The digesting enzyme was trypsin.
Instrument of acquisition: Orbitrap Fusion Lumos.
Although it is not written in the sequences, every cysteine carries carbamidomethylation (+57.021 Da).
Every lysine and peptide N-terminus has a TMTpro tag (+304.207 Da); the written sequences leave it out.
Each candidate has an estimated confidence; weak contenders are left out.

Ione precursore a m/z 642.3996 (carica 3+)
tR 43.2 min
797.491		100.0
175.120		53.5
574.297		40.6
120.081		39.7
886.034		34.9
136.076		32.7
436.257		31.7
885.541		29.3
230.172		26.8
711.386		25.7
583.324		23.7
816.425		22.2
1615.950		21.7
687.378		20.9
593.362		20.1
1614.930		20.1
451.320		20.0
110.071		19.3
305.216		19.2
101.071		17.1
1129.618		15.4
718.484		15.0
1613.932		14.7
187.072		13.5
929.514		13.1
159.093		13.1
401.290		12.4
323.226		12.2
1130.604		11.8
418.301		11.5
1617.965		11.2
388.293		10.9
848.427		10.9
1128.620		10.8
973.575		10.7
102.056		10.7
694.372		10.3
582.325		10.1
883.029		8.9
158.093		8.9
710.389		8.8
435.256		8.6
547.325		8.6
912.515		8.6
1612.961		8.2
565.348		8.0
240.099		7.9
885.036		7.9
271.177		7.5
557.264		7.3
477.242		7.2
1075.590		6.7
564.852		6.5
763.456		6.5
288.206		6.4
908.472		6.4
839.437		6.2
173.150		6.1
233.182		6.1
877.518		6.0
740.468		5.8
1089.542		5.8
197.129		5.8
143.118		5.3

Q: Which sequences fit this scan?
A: {"LKYDGPIEILR": 0.99}

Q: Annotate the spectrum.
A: [(175.120, "y1"), (288.206, "y2"), (401.290, "y3"), (740.468, "y6"), (797.491, "y7"), (912.515, "y8"), (1075.590, "y9"), (418.301, "b1"), (564.852, "b4++"), (593.362, "b5++"), (158.093, "y1-NH3"), (271.177, "y2-NH3"), (102.056, "Imm-E"), (136.076, "Imm-Y"), (305.216, "intact tag")]

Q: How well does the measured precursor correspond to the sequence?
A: Referenced to the computed m/z of 642.3954, the error is +6.6 ppm.

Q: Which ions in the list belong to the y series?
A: y1, y2, y3, y6, y7, y8 and y9.